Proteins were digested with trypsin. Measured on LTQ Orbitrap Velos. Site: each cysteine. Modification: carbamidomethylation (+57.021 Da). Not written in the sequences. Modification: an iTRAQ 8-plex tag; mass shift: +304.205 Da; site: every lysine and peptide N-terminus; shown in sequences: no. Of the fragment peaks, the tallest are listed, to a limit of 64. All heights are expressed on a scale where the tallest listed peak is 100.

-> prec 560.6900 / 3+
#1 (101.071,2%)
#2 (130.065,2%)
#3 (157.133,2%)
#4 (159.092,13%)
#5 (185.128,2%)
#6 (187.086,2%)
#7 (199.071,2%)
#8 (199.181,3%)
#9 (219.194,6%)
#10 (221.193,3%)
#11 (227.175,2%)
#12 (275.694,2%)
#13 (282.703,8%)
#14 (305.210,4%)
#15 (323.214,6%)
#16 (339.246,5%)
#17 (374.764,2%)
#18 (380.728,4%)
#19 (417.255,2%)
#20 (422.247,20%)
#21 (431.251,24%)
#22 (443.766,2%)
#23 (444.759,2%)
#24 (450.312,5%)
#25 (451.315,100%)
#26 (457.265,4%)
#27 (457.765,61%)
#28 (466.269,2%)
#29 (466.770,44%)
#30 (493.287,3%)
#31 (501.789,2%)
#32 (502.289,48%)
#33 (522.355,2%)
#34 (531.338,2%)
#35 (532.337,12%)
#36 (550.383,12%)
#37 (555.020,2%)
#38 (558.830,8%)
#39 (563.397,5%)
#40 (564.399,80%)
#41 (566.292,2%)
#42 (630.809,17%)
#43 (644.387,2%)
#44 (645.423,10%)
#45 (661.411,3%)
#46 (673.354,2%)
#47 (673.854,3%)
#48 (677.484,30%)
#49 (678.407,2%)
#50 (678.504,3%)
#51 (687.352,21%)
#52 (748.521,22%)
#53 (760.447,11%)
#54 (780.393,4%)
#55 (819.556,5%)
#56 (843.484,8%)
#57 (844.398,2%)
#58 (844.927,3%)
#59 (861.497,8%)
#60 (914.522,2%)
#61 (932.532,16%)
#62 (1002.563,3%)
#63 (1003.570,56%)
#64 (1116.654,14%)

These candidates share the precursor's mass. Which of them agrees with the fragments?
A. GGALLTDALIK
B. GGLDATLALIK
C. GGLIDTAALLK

Candidate C.

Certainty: 99%
Assignments: 451.315 is y1, 564.399 is y2, 282.703 is y2++, 677.484 is y3, 339.246 is y3++, 748.521 is y4, 374.764 is y4++, 819.556 is y5, 532.337 is b3, 645.423 is b4, 760.447 is b5, 861.497 is b6, 932.532 is b7, 1003.570 is b8, 1116.654 is b9, 843.484 is b6-H2O, 914.522 is b7-H2O, 157.133 is int(AL-CO), 185.128 is int(AL), 199.181 is int(LI-CO), 227.175 is int(LI), 305.210 is intact tag